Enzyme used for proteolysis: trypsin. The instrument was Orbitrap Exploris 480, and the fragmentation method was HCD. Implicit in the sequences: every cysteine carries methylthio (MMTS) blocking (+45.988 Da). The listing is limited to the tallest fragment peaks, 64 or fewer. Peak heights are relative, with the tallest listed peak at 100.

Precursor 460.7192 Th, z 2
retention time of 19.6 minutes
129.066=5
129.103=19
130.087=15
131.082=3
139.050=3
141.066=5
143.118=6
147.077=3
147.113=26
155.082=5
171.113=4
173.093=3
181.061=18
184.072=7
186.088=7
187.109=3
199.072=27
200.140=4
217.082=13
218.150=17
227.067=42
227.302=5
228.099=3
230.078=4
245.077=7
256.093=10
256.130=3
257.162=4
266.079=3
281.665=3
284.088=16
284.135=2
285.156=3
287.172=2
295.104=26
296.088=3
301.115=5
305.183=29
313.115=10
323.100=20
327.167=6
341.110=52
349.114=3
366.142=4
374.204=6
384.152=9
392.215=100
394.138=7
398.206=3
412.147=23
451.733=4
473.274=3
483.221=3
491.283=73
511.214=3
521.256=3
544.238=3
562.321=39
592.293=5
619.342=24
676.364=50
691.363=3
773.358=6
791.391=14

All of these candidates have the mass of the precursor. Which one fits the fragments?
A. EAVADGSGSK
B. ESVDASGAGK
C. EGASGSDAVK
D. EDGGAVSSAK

EDGGAVSSAK, listed as D. Series b and y, matched ions: 2 for A, 3 for B, 2 for C and 11 for D.

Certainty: almost certain
Peaks accounted for:
147.113: y1
218.150: y2
305.183: y3
392.215: y4
491.283: y5
562.321: y6
281.665: y6++
619.342: y7
676.364: y8
791.391: y9
245.077: b2
129.103: y1-H2O
130.087: y1-NH3
200.140: y2-H2O
287.172: y3-H2O
374.204: y4-H2O
473.274: y5-H2O
227.067: b2-H2O
284.088: b3-H2O
341.110: b4-H2O
412.147: b5-H2O
511.214: b6-H2O
217.082: a2
129.066: int. GA
143.118: int. AV-CO
171.113: int. AV
186.088: int. GGA
187.109: int. VS
230.078: int. DGG
285.156: int. GGAV
301.115: int. DGGA